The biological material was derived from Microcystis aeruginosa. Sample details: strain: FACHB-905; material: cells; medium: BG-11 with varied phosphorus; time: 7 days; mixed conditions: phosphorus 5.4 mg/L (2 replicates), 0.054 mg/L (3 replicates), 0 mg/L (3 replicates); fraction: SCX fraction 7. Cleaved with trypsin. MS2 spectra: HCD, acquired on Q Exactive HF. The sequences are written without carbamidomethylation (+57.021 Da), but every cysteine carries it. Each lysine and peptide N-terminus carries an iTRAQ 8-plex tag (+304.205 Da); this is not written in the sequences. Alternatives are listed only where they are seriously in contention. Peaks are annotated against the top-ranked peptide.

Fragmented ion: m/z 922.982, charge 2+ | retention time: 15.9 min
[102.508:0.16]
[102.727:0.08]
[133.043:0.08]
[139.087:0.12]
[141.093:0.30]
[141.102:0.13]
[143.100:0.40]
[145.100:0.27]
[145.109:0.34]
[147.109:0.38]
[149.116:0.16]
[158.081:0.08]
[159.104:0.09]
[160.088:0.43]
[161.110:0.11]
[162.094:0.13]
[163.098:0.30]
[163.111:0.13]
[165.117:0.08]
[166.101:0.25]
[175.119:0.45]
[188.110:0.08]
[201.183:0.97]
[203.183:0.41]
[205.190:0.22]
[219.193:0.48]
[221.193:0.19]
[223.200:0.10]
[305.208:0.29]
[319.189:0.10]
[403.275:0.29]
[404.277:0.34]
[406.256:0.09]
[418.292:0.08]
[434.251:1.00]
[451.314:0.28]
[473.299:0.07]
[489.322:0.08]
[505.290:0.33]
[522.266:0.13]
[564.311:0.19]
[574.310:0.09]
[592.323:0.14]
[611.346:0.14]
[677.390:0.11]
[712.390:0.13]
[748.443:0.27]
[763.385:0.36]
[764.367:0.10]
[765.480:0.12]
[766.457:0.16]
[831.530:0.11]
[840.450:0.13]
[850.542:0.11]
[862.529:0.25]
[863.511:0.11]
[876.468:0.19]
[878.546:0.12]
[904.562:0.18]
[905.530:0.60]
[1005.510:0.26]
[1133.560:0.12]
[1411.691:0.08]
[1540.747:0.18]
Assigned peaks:
y1 +K	451.314
y2 +C	611.346
y3 +T	712.390
y4 +Q	840.450
y10	1411.691
b1 +E	434.251
b2 +A	505.290
b3 +S	592.323
b5 +GN	763.385
b6 +L	876.468
b7 +E	1005.510
b8 +Q	1133.560
b3-18	574.310
a1	406.256
immonium C(cam)	133.043
tag ion	305.208
Possible peptides:
- EASGNLEQTCK (99%)
Mods: only the fixed ones
Bonds covered: 9 of 10
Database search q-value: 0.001
Source protein: 4-hydroxy-tetrahydrodipicolinate synthase (dapA, B0JL91)
Protein's organism: Microcystis aeruginosa
Observed mass: 1843.949 Da
Residues whose order the peaks leave open: G4-N5